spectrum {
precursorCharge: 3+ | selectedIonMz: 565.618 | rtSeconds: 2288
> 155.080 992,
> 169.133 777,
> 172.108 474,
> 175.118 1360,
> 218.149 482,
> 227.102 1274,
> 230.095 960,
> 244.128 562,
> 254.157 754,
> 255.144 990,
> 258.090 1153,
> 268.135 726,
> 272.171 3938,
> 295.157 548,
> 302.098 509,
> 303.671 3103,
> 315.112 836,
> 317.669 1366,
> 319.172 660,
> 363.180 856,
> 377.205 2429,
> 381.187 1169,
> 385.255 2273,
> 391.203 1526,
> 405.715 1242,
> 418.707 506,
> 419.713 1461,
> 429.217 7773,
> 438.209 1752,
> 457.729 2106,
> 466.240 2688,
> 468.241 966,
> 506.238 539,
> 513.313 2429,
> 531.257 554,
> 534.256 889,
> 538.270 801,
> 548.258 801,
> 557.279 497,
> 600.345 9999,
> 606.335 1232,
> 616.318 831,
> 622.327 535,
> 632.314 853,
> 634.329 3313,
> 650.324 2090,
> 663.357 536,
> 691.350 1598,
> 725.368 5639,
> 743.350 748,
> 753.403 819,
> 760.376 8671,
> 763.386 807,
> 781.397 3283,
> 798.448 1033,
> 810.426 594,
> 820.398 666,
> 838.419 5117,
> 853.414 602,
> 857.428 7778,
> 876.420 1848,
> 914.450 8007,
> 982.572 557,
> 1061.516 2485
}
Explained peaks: y1 (175.118); y2 (272.171); y3 (385.255); y4 (513.313); y5 (600.345); y6 (760.376); y7 (857.428); y7^2 (429.217); y8 (914.450); y8^2 (457.729); y9 (1061.516); y9^2 (531.257); b2 (244.128); b3 (381.187); b4 (438.209); b5^2 (268.135); b6 (634.329); b6^2 (317.669); b7 (781.397); b7^2 (391.203); b8 (838.419); b8^2 (419.713); b9^2 (468.241); b10^2 (548.258); y2-NH3 (255.144); y6-NH3 (743.350); b2-NH3 (227.102); b3-H2O (363.180); b6-H2O (616.318); b7-H2O (763.386); a6 (606.335); a7 (753.403); a8 (810.426); internal GP (155.080); internal PC[+57.0215]-CO (230.095); internal PC[+57.0215] (258.090); internal GPC[+57.0215] (315.112)
Candidates:
1. KDHGPVFGPC[+57.0215]SQLPR - 99%
Mods: carbamidomethylation on C10 | Formula: C74H115N23O21S | Bond coverage: 13 of 14 | From protein: Retinaldehyde-binding protein 1 (RLBP1, P12271) | Residues: 28-42 | Species: Homo sapiens | Termini: one end was not made by the enzyme | Stretches of unproven order: K1-D2

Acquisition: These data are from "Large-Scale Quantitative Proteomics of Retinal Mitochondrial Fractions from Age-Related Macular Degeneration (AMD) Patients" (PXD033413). Organism of origin: Homo sapiens. RPE pellets freeze/thawed, differential centrifugation to organelle-enriched fraction; surfactant cocktail extraction, precipitation, on-pellet tryptic digestion; nano-LC (65 cm C18, 180 min) Orbitrap Fusion Lumos DDA, HCD, 240k MS1 (IonStar label-free). Conditions of this sample: material: retinal pigment epithelium, organelle-enriched fraction; clinical group: no AMD (Minnesota Grading System stage 1). Digestion enzyme: trypsin. The peptides were measured on Orbitrap Fusion Lumos.